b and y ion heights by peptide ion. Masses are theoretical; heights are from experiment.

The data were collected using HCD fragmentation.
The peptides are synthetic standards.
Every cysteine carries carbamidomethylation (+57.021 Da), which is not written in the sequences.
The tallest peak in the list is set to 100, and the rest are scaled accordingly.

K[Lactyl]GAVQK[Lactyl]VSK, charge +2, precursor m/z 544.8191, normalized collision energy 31
147.113/99% (y1)
234.145/75% (y2)
258.145/25% (b2)
329.182/100% (b3)
333.213/30% (y3)
428.250/31% (b4)
533.329/33% (y4)
661.388/28% (y5)
756.425/26% (b6)
760.456/63% (y6)
831.493/31% (y7)
888.515/65% (y8)

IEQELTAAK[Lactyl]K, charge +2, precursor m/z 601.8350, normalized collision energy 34
147.113/23% (y1)
243.134/54% (b2)
295.679/3% (y5^2)
347.229/60% (y2)
352.221/3% (y6^2)
371.193/26% (b3)
418.266/51% (y3)
480.772/2% (y8^2)
489.303/60% (y4)
500.235/13% (b4)
590.351/100% (y5)
613.319/5% (b5)
703.435/66% (y6)
785.404/2% (b7)
832.477/57% (y7)
960.536/59% (y8)
1089.579/31% (y9)

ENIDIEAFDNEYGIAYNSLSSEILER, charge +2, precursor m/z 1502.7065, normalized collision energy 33
175.119/40% (y1)
244.093/38% (b2)
417.246/27% (y3)
472.204/40% (b4)
530.330/28% (y4)
746.404/16% (y6)
833.436/65% (y7)
1033.552/33% (y9)
1147.595/64% (y10)
1310.659/59% (y11)
1381.696/100% (y12)
1494.780/29% (y13)
1551.801/69% (y14)